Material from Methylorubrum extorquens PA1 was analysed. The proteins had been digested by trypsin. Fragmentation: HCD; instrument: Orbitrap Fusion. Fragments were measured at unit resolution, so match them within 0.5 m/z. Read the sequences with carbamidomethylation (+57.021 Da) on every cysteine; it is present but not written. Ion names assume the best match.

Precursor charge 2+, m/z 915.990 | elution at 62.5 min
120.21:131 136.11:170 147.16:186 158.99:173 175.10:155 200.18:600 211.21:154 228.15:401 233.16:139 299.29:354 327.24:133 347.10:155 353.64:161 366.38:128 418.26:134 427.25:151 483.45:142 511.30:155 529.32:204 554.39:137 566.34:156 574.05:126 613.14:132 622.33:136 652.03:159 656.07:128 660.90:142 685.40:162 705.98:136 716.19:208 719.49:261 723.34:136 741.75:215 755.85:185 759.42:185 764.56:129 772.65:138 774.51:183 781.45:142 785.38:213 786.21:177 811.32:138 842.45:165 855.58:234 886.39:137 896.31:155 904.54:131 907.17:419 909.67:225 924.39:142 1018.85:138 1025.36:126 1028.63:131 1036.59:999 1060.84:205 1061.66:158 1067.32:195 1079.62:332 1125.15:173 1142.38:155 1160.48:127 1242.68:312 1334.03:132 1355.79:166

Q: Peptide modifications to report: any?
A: No, none to report.

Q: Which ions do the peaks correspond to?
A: y1 147.16 | y4 418.26 | y7 685.40 | y11 1079.62 | y12 1242.68 | y13 1355.79 | y2-18 200.18 | b8-18 904.54 | a2 233.16 | a7 781.45 | prec-18(2+) 907.17 | imm F 120.21 | imm Y 136.11

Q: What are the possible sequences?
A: IFTNLYGLHSPGLEAAK
Probability correct: 99%

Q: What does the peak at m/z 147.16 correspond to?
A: m/z 147.16 is assigned as y1, that is, the last residue (K), charge 1+.

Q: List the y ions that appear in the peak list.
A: y1, y4, y7, y11, y12 and y13.

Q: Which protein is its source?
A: NADH-quinone oxidoreductase subunit F (nuoF, A0AAX3WMA2), residues 8 to 24.

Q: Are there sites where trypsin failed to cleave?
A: No, none.